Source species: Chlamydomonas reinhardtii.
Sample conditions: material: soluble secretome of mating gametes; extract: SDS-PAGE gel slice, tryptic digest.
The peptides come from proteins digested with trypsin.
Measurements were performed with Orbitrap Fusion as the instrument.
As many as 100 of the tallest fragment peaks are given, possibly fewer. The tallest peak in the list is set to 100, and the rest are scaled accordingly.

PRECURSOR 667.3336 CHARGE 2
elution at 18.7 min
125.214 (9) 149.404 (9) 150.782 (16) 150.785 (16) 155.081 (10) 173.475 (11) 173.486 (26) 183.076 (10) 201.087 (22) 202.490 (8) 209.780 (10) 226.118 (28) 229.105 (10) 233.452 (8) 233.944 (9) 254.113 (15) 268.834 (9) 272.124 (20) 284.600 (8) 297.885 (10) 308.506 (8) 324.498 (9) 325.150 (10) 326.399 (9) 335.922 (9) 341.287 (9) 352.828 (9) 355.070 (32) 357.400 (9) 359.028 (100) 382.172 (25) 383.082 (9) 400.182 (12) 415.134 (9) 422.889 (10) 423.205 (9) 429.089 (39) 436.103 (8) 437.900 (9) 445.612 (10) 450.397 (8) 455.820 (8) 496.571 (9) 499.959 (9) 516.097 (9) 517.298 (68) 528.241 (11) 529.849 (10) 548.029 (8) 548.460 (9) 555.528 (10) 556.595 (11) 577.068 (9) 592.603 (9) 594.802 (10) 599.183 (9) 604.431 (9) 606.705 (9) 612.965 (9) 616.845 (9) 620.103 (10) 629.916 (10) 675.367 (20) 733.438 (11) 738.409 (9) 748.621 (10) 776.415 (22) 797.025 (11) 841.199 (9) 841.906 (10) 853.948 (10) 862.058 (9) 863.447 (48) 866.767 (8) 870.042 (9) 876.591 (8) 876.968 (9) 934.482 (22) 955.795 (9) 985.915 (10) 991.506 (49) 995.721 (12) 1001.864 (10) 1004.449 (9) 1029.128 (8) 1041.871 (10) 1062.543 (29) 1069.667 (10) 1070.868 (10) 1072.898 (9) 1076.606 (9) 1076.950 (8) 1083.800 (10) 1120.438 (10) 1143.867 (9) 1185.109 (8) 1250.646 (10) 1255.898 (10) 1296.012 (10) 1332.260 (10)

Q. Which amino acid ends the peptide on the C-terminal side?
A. The residue is lysine (K).

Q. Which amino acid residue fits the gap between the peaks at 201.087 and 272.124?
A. Gap 71.037: alanine (A), residue mass 71.037.

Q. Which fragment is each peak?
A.
  517.298 y5
  991.506 y11
  863.447 y9
  1062.543 y12
  382.172 b5-H2O
  934.482 y10
  201.087 b2
  776.415 y8
  272.124 b3
  675.367 y7
  254.113 b3-H2O
  400.182 b5
  183.076 b2-H2O
  325.150 b4-H2O

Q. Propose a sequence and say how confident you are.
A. EAAAGASTSAPATTK [confident]

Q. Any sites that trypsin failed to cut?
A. No site was missed.

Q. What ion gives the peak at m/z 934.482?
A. The ion observed at m/z 934.482 is y10. It represents the last 10 residues (ASTSAPATTK), charge 1+.